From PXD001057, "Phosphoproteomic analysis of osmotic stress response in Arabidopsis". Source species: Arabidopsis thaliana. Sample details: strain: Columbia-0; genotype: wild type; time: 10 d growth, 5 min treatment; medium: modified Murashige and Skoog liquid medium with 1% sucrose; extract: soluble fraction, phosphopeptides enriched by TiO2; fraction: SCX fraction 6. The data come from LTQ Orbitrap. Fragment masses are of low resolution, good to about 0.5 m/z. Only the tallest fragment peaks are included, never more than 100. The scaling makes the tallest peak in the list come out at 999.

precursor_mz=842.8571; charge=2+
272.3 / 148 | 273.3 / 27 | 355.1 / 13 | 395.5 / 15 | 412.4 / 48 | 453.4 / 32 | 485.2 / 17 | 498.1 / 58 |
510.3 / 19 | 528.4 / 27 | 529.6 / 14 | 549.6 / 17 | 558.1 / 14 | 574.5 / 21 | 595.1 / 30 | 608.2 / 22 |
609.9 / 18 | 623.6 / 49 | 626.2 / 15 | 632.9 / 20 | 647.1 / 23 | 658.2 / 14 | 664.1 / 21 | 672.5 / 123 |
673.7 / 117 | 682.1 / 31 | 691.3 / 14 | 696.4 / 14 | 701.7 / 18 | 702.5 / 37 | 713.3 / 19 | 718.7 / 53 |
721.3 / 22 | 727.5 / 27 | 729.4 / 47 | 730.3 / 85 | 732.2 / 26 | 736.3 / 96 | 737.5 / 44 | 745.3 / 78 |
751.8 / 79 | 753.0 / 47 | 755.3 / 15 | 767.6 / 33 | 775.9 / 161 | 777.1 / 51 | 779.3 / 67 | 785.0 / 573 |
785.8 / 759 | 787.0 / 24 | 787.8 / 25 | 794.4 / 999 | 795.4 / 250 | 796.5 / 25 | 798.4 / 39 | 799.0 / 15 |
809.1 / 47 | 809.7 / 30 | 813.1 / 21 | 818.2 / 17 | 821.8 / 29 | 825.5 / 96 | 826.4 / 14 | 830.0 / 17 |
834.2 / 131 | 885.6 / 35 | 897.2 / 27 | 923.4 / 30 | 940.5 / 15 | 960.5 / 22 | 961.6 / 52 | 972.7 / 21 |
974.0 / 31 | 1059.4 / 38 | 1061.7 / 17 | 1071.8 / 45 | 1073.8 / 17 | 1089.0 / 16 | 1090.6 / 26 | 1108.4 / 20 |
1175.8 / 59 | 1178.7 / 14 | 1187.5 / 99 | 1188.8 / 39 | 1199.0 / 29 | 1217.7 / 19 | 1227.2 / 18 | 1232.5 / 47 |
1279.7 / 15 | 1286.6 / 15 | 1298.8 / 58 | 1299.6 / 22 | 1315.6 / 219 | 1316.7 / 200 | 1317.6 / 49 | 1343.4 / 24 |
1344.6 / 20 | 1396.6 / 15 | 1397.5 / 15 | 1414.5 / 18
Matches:
#1 LLDGVGASSS(ph)AHGT(ph)PR	likely, 70%
#2 LLDGVGASS(ph)SAHGT(ph)PR	unlikely, 25%
Measured neutral mass: 1683.700 Da
Marked peaks, taking the likeliest candidate: 1315.6 -> b_14-H3PO4 | 1316.7 -> b_14-H3PO4 M+1 | 272.3 -> y_2 | 834.2 -> prec-H2O++ | 672.5 -> y_13++ | 1187.5 -> y_11 | 1175.8 -> b_12 | 961.6 -> y_9-H3PO4 | 412.4 -> y_4-H3PO4 | 1232.5 -> b_13 | 1188.8 -> y_12-H3PO4 | 1059.4 -> y_9 | 453.4 -> y_3 | 940.5 -> b_11-H3PO4